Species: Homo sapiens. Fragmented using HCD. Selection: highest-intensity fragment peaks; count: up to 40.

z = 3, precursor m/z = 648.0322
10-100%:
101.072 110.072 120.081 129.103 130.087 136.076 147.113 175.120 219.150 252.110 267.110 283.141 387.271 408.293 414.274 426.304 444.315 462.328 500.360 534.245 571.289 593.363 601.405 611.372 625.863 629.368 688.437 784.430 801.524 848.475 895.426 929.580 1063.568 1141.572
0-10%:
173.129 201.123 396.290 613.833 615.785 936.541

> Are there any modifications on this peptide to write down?
The answer is no.

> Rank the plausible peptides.
VFKHEKEDGAISTIVLR
Conf.: near certain

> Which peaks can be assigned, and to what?
110.072 → imm(H)
120.081 → imm(F)
173.129 → internal IS-CO
175.120 → y1
201.123 → internal IS
219.150 → a2
267.110 → internal HE
387.271 → y3
500.360 → y4
571.289 → b10++
601.405 → y5
688.437 → y6
784.430 → y14++
801.524 → y7
848.475 → y15++
929.580 → y9
1141.572 → b10

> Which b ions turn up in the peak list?
b10.

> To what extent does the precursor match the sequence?
The m/z should be 648.0301 in theory, so the error is +3.3 ppm.